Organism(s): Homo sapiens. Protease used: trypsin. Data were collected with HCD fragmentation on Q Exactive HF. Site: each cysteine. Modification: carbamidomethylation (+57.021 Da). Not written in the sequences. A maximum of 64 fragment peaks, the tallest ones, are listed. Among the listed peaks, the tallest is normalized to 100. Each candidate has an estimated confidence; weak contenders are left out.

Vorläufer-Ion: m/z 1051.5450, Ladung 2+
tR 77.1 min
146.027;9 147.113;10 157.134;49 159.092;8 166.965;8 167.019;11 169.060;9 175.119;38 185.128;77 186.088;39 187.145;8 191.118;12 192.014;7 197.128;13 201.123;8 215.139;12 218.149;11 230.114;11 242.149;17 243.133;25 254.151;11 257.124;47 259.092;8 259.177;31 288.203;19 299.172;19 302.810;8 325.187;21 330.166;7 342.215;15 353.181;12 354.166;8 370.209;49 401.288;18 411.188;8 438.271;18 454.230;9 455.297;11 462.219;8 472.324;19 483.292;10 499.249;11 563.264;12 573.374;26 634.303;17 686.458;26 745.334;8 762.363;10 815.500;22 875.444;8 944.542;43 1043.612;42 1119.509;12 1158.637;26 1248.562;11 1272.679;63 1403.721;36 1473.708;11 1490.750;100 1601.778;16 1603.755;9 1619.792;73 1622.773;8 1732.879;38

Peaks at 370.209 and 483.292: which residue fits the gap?
The distance between the peaks is 113.083, which fits the residue mass of leucine or isoleucine (L/I), 113.084.

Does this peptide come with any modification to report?
No, none.

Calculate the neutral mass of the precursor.
Mass (neutral) 2101.075 Da, computed as (m/z − 1.00728) × 2.

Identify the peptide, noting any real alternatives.
LAGQLESMNDVEELTALLR
Conf.: 99%

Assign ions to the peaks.
157.134 (a2); 175.119 (y1); 185.128 (b2); 186.088 (int. GQ); 187.145 (int. LT-CO); 197.128 (int. LT-H2O); 215.139 (int. LT); 242.149 (b3); 243.133 (int. LE); 257.124 (int. AGQ); 259.092 (int. EE); 288.203 (y2); 299.172 (int. GQL); 330.166 (int. LES); 342.215 (a4); 353.181 (b4-NH3); 370.209 (b4); 401.288 (y3); 455.297 (y4-NH3); 472.324 (y4); 483.292 (b5); 573.374 (y5); 686.458 (y6); 815.500 (y7); 944.542 (y8); 1043.612 (y9); 1158.637 (y10); 1272.679 (y11); 1403.721 (y12); 1490.750 (y13); 1601.778 (y14-H2O); 1619.792 (y14); 1732.879 (y15)
Apparently also in the isolation window: ALETQMEEMKTQLEELEDELQATEDAK, charge 3, m/z 1051.49; its peaks: 147.113 (y1); 218.149 (y2); 462.219 (y4); 563.264 (y5); 634.303 (y6); 762.363 (y7); 875.444 (y8); 1248.562 (y11)